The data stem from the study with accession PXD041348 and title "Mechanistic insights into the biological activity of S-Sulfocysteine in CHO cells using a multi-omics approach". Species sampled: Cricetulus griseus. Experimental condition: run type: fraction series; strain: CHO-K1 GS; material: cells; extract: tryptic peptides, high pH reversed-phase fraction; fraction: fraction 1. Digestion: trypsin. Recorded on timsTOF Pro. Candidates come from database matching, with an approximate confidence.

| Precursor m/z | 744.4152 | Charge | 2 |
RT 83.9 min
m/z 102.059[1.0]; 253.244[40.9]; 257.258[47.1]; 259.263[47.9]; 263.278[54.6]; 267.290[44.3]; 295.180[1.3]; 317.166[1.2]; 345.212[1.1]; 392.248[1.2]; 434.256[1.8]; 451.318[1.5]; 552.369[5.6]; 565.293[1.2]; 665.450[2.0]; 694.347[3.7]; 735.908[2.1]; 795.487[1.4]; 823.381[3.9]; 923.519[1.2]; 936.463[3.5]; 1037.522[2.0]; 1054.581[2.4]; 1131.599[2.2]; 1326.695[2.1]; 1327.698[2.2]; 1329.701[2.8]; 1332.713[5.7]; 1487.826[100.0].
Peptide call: (+304.21)-EMEEITK(+304.21) - 90%
Modified residues: a TMTpro tag on the N-terminus and a TMTpro tag on K7
Theoretical neutral mass: 1486.8198 Da
Intensity explained: 34%
Bonds covered: 6 of 6
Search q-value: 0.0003
Measured neutral mass: 1486.816 Da
What each peak is: 1487.826 [parent] | 552.369 [y2] | 823.381 [b4] | 694.347 [b3] | 936.463 [b5] | 1054.581 [y6] | 735.908 [parent-NH3++] | 1037.522 [b6] | 665.450 [y3] | 434.256 [b1] | 451.318 [y1] | 565.293 [b2] | 923.519 [y5]